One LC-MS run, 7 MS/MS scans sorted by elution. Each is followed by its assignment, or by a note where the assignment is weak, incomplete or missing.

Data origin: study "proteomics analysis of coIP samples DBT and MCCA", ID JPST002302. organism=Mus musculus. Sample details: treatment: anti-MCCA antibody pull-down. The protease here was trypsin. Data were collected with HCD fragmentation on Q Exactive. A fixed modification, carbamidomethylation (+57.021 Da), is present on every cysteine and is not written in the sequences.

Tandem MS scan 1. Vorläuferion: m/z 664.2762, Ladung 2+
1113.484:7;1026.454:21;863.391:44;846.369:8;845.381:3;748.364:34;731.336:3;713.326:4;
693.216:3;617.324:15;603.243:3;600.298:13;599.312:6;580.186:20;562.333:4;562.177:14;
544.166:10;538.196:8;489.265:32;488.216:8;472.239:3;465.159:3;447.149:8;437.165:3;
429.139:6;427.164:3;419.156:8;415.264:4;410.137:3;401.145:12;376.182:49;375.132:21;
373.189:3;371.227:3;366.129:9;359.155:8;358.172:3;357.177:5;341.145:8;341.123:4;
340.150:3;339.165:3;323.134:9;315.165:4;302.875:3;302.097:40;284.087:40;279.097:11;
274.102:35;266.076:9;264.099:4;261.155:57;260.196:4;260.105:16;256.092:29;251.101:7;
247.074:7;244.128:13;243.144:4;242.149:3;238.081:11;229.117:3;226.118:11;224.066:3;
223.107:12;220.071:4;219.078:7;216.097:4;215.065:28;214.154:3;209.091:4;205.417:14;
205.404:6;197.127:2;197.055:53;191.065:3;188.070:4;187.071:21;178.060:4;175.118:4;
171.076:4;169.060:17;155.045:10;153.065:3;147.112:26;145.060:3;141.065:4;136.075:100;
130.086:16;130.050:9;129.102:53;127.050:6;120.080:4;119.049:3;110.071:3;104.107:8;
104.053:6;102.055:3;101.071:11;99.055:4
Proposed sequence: [Acetyl]-DGSYDMQIDNK
Certainty: 90%
Mass error: -1.5 ppm
Organism: Mus musculus
Order not shown by the fragments: D1-G2
Peak labels: y1 = 147.112, y2 = 261.155, y3 = 376.182, y4 = 489.265, y5 = 617.324, y6 = 748.364, y7 = 863.391, y8 = 1026.454, y9 = 1113.484, b2 = 215.065, b3 = 302.097, b4 = 465.159, b5 = 580.186, y1-H2O = 129.102, y1-NH3 = 130.086, y2-H2O = 243.144, y2-NH3 = 244.128, y3-H2O = 358.172, y3-NH3 = 359.155, y4-NH3 = 472.239, y5-H2O = 599.312, y5-NH3 = 600.298, y6-NH3 = 731.336, y7-H2O = 845.381, y7-NH3 = 846.369, b2-H2O = 197.055, b3-H2O = 284.087, b4-H2O = 447.149, b5-H2O = 562.177, b6-H2O = 693.216, a1 = 130.050, a2 = 187.071, a3 = 274.102, a4 = 437.165, GS-H2O internal = 127.050, GS internal = 145.060, QI-CO internal = 214.154, DM-CO internal = 219.078, SY-CO internal = 223.107, ID internal = 229.117, QI internal = 242.149, DM internal = 247.074, SY internal = 251.101, MQ internal = 260.105, YD internal = 279.097, QID internal = 357.177, SYD internal = 366.129, MQI internal = 373.189, DMQ internal = 375.132, YDM internal = 410.137, DMQI internal = 488.216, YDMQ internal = 538.196, immonium Q = 101.071, immonium M = 104.053, immonium Y = 136.075

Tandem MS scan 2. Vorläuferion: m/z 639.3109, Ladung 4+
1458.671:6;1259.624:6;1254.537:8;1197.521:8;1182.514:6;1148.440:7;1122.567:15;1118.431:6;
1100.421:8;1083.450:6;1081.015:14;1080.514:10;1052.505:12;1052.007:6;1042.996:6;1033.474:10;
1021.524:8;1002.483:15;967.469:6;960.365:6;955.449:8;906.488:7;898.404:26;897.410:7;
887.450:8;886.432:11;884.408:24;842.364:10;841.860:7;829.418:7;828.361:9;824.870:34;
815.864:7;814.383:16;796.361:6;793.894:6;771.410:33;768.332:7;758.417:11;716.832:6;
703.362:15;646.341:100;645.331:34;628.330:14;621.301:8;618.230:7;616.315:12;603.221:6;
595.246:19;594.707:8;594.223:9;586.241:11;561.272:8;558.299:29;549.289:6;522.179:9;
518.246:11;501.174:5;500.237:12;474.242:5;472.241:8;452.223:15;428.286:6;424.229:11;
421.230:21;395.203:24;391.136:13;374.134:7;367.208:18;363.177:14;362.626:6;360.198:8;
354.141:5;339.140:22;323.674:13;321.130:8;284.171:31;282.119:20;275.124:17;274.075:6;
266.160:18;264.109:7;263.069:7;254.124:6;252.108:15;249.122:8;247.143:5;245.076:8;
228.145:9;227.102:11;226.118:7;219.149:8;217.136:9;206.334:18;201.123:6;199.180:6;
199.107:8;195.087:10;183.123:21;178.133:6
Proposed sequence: not identified

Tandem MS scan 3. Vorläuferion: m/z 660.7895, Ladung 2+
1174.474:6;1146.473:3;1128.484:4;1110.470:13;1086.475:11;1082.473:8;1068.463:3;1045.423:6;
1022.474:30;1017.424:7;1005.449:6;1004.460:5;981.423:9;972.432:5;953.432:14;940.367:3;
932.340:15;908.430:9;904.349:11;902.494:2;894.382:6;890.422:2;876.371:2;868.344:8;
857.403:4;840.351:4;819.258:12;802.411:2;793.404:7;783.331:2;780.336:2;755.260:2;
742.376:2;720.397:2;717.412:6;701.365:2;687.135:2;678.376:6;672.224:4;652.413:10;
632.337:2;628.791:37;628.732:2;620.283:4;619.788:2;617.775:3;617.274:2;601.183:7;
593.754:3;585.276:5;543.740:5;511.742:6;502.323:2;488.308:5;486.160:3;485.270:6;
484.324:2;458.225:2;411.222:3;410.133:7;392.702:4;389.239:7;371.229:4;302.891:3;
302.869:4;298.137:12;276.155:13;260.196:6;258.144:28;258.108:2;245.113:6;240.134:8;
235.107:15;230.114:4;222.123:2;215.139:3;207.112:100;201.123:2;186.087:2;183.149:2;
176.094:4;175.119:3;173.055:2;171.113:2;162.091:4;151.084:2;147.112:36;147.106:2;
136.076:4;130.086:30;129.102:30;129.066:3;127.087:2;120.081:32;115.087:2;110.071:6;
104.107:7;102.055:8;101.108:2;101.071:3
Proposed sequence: SFNDDAM[Oxidation]LIEK + a sodium ion in place of a proton (+21.982 Da) (site open)
Certainty: 90%
Organism: Mus musculus
Peak labels: y1 = 147.112, y2 = 276.155, y3 = 389.239, y4 = 502.323, y6 = 720.397, y7 = 857.403, y8 = 972.432, y9 = 1086.475, y9++ = 543.740, y10++ = 617.274, b2 = 235.107, b5 = 601.183, b6 = 672.224, b7 = 819.258, b8 = 932.340, b9 = 1045.423, b10 = 1174.474, y1-H2O = 129.102, y1-NH3 = 130.086, y2-H2O = 258.144, y3-H2O = 371.229, y5-NH3 = 632.337, y7-CH4SO = 793.404, y8-CH4SO = 908.430, y9-CH4SO = 1022.474, y9-H2O = 1068.463, y9-CH4SO++ = 511.742, y10-CH4SO++ = 585.276, b7-CH4SO = 755.260, b8-CH4SO = 868.344, b9-CH4SO = 981.423, b10-CH4SO = 1110.470, a2 = 207.112, a8 = 904.349, a9 = 1017.424, a10 = 1146.473, precursor-CH4SO++ = 628.791, immonium K = 101.108, immonium E = 102.055, immonium F = 120.081, y10++ iso1 = 617.775

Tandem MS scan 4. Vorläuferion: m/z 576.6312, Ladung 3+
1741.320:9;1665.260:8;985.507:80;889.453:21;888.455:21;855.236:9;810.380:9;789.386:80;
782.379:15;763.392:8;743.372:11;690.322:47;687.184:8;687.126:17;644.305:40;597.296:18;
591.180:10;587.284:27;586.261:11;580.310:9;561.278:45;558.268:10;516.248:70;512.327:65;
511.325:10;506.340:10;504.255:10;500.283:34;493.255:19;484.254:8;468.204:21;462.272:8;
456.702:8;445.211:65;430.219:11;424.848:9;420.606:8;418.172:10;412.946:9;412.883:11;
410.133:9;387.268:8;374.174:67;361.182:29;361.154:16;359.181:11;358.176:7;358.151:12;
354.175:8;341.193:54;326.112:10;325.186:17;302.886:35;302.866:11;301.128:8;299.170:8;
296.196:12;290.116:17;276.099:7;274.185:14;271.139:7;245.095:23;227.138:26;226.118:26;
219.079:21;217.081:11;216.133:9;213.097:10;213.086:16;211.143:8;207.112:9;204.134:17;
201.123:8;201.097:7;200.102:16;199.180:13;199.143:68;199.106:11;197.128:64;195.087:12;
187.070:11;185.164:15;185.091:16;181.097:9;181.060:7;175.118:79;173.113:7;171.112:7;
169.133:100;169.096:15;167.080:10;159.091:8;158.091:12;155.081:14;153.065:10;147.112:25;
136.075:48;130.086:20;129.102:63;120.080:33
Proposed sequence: [Acetyl]-SIMAAAGVPVVEGYHGK
Certainty: 90%
Mass error: +0.3 ppm
Organism: Mus musculus
Order not shown by the fragments: S1-M3
Peak labels: y1 = 147.112, y2 = 204.134, y3 = 341.193, y4 = 504.255, y5 = 561.278, y6 = 690.322, y7 = 789.386, y8 = 888.455, y9 = 985.507, y9++ = 493.255, b3 = 374.174, b4 = 445.211, b5 = 516.248, b6 = 587.284, b7 = 644.305, b8 = 743.372, y1-H2O = 129.102, y1-NH3 = 130.086, y9-H2O++ = 484.254, b16-H2O++ = 782.379, AAG internal = 200.102, AAAG internal = 271.139, VPV internal = 296.196, AAGV internal = 299.170, AGVP internal = 325.186, GYH internal = 358.151, immonium Y = 136.075, y8 iso1 = 889.453

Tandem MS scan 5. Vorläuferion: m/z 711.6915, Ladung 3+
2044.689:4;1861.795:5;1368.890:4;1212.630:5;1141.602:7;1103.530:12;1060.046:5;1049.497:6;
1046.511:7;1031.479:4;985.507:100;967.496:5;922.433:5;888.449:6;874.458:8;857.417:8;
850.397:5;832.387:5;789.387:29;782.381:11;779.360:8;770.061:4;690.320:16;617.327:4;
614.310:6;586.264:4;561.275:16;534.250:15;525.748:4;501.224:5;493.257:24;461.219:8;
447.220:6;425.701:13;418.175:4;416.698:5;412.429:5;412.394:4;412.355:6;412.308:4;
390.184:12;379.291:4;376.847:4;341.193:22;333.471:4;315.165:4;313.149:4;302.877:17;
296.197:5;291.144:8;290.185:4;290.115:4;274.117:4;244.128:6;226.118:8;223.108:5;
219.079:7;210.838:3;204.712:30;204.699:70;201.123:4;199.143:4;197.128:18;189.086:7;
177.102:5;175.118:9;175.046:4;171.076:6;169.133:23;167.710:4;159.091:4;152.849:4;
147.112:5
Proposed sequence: STSKS[Formyl]IM[Oxidation]AAAGVPVVEGYHGK
Certainty: 45%
Next best: STS[Formyl]KSIM[Oxidation]AAAGVPVVEGYHGK - 40%
Organism: Mus musculus
Peak labels for the first candidate: y1 = 147.112, y3 = 341.193, y5 = 561.275, y6 = 690.320, y7 = 789.387, y8 = 888.449, y9 = 985.507, y9++ = 493.257, y11 = 1141.602, y12 = 1212.630, b2 = 189.086, b7 = 779.360, b7++ = 390.184, b8 = 850.397, b8++ = 425.701, b9++ = 461.219, b11 = 1049.497, y9-H2O = 967.496, b2-H2O = 171.076, b5-H2O = 501.224, b6-H2O = 614.310, b8-H2O = 832.387, b8-H2O++ = 416.698, b11-H2O = 1031.479, VP-CO internal = 169.133, VP internal = 197.128, VV internal = 199.143, M[Oxidation]A internal = 219.079, KS[Formyl]-H2O internal = 226.118, KS[Formyl] internal = 244.128, M[Oxidation]AA internal = 290.115, VPV internal = 296.197

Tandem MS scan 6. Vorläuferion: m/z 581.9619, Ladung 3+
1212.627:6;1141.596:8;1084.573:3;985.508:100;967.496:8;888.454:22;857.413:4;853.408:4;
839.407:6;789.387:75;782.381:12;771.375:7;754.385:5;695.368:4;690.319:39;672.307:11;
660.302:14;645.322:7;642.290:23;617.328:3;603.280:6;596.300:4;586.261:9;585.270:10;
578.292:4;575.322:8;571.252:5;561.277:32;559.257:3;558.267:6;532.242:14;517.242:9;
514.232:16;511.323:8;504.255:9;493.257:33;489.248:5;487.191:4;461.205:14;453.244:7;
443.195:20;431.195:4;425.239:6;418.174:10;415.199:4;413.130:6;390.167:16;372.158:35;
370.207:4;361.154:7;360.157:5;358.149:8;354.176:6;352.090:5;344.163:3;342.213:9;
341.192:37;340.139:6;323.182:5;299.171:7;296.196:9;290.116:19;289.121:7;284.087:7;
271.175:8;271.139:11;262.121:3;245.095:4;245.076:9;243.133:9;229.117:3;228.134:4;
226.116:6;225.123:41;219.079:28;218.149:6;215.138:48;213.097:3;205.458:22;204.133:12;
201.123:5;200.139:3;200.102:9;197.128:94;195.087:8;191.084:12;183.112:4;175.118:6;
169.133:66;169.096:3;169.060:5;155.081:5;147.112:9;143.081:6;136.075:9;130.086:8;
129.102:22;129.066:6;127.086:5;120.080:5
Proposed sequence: [Acetyl]-SIM[Oxidation]AAAGVPVVEGYHGK
Certainty: 90%
Mass error: -1.3 ppm
Organism: Mus musculus
Order not shown by the fragments: S1-I2
Peak labels: y1 = 147.112, y2 = 204.133, y3 = 341.192, y4 = 504.255, y5 = 561.277, y6 = 690.319, y7 = 789.387, y8 = 888.454, y9 = 985.508, y9++ = 493.257, y10 = 1084.573, y11 = 1141.596, y12 = 1212.627, b2 = 243.133, b3 = 390.167, b4 = 461.205, b5 = 532.242, b6 = 603.280, b7 = 660.302, y1-H2O = 129.102, y1-NH3 = 130.086, y3-H2O = 323.182, y6-H2O = 672.307, y7-H2O = 771.375, y9-H2O = 967.496, b2-H2O = 225.123, b3-H2O = 372.158, b4-H2O = 443.195, b5-H2O = 514.232, b6-H2O = 585.270, b7-CH4SO = 596.300, b7-H2O = 642.290, b8-CH4SO = 695.368, a2 = 215.138, AG internal = 129.066, AA internal = 143.081, VP-CO internal = 169.133, M[Oxidation]A-CO internal = 191.084, HG internal = 195.087, VP internal = 197.128, AAG internal = 200.102, VE-CO internal = 201.123, M[Oxidation]A internal = 219.079, AGV internal = 228.134, VE internal = 229.117, AAAG internal = 271.139, M[Oxidation]AA internal = 290.116, VPV internal = 296.196, AAGV internal = 299.171, GYH internal = 358.149, M[Oxidation]AAA internal = 361.154, PVVE internal = 425.239, EGYH internal = 487.191, PVVEGY internal = 645.322, immonium Y = 136.075

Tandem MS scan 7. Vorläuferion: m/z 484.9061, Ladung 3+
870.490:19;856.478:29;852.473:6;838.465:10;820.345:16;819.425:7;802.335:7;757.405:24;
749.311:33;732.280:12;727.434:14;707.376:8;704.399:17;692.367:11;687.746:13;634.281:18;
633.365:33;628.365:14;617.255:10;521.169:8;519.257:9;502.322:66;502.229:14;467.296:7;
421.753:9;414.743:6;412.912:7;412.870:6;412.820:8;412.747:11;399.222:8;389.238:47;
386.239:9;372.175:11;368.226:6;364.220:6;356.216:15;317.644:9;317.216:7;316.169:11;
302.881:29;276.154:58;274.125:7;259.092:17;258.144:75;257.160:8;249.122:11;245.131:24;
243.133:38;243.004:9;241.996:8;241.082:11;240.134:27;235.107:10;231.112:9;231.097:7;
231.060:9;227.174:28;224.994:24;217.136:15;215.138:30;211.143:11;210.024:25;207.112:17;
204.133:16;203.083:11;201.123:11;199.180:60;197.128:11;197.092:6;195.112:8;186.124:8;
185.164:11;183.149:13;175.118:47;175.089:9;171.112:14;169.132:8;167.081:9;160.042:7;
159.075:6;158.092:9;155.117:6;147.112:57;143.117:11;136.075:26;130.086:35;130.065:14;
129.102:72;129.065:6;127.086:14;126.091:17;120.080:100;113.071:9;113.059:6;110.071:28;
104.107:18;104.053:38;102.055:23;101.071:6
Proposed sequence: [Acetyl]-KSFNDDAMLIEK
Certainty: 90%
Mass error: -0.1 ppm
Organism: Mus musculus
Order not shown by the fragments: F3-N4
Peak labels: y1 = 147.112, y2 = 276.154, y3 = 389.238, y4 = 502.322, y5 = 633.365, y6 = 704.399, y7 = 819.425, b1 = 171.112, b2 = 258.144, b4 = 519.257, b5 = 634.281, b5++ = 317.644, b6 = 749.311, b7 = 820.345, y1-H2O = 129.102, y1-NH3 = 130.086, b2-H2O = 240.134, b4-NH3 = 502.229, b5-NH3 = 617.255, b6-NH3 = 732.280, b7-H2O = 802.335, a1 = 143.117, AML internal = 316.169, LIE internal = 356.216, immonium E = 102.055, immonium M = 104.053, immonium F = 120.080